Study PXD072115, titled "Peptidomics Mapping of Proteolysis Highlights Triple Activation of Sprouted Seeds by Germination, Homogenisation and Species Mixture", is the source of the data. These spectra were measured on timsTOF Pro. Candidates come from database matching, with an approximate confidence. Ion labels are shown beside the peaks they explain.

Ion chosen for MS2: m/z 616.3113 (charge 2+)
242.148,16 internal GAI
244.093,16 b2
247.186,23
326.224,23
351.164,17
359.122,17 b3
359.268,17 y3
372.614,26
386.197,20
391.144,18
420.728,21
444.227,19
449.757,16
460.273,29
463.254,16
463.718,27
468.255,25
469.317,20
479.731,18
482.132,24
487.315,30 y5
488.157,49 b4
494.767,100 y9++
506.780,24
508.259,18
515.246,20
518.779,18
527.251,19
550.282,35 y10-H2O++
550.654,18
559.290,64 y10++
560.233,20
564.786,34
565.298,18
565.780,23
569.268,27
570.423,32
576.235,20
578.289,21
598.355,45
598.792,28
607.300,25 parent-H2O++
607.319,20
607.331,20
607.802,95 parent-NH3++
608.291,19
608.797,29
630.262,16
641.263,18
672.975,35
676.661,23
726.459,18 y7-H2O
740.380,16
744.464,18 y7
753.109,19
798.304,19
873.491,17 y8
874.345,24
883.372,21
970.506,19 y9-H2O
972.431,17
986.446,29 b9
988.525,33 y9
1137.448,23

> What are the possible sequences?
1. NEDEEKGAIVK - 99%

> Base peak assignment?
The identity of the m/z 494.767 peak is y9++: the last 9 residues (DEEKGAIVK), charge 2+.